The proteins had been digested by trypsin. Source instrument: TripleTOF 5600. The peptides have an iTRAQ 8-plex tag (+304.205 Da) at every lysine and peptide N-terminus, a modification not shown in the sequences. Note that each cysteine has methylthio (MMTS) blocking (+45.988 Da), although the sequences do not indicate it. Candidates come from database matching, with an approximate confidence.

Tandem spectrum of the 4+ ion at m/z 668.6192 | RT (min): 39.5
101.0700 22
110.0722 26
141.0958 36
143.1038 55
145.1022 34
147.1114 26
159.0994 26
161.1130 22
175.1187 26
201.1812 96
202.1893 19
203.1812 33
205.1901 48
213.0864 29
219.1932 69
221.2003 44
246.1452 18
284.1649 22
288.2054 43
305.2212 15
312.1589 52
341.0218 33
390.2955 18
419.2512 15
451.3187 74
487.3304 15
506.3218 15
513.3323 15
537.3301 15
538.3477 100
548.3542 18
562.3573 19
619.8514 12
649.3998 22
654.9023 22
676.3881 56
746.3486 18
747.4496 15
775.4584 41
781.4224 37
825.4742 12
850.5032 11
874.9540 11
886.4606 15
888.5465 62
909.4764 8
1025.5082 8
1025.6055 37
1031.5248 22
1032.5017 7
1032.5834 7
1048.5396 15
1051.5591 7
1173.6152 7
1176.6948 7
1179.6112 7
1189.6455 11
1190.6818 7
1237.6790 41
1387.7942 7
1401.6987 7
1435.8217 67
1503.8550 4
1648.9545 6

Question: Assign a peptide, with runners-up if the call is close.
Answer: SLGNVIHPDVVVNGGQDQSK
Reliability: very high

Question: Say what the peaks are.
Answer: [(101.07, "immonium Q"), (110.07, "immonium H"), (451.32, "y1"), (538.35, "y2"), (562.36, "b3"), (676.39, "b4"), (775.46, "b5"), (781.42, "y4"), (888.55, "b6"), (909.48, "y5"), (1025.61, "b7"), (1237.68, "b9"), (1435.82, "b11"), (1648.95, "b13")]

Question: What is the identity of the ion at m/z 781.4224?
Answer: m/z 781.4224 represents y4, namely the last 4 residues (DQSK), charge 1+.

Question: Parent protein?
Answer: Isoleucine--tRNA ligase, mitochondrial (IARS2, Q9NSE4), residues 668 to 687.

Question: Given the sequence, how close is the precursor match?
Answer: Calculated m/z: 668.6210; error: -2.8 ppm.